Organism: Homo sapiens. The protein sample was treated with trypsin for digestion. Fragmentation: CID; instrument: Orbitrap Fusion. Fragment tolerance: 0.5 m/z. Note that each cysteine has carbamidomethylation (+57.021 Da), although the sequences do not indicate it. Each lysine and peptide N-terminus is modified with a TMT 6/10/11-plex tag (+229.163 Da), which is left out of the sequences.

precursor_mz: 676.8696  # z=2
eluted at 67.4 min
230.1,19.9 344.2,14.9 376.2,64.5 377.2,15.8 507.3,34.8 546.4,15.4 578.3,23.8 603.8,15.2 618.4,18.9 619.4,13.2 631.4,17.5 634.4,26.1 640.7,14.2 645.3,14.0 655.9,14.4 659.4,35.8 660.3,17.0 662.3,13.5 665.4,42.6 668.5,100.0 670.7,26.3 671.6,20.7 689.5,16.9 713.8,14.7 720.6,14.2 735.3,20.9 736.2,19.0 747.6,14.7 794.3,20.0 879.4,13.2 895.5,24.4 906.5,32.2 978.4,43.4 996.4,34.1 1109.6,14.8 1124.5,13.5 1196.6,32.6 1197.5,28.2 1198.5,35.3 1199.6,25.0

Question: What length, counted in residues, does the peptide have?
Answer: 7 residues long.

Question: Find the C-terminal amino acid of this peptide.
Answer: That is lysine (K).

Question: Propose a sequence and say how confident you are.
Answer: NMMEIEK, probability 95%

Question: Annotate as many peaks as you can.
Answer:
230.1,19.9 [n/a] 344.2,14.9 [b1] 376.2,64.5 [y1] 377.2,15.8 [y1+i] 507.3,34.8 [n/a] 546.4,15.4 [n/a] 578.3,23.8 [a3] 603.8,15.2 [n/a] 618.4,18.9 [y3] 619.4,13.2 [n/a] 631.4,17.5 [n/a] 634.4,26.1 [n/a] 640.7,14.2 [n/a] 645.3,14.0 [n/a] 655.9,14.4 [n/a] 659.4,35.8 [n/a] 660.3,17.0 [n/a] 662.3,13.5 [n/a] 665.4,42.6 [n/a] 668.5,100.0 [n/a] 670.7,26.3 [n/a] 671.6,20.7 [n/a] 689.5,16.9 [n/a] 713.8,14.7 [n/a] 720.6,14.2 [n/a] 735.3,20.9 [b4] 736.2,19.0 [n/a] 747.6,14.7 [y4] 794.3,20.0 [n/a] 879.4,13.2 [n/a] 895.5,24.4 [n/a] 906.5,32.2 [n/a] 978.4,43.4 [n/a] 996.4,34.1 [n/a] 1109.6,14.8 [n/a] 1124.5,13.5 [n/a] 1196.6,32.6 [n/a] 1197.5,28.2 [n/a] 1198.5,35.3 [n/a] 1199.6,25.0 [n/a]

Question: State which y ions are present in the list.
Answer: y1, y3 and y4.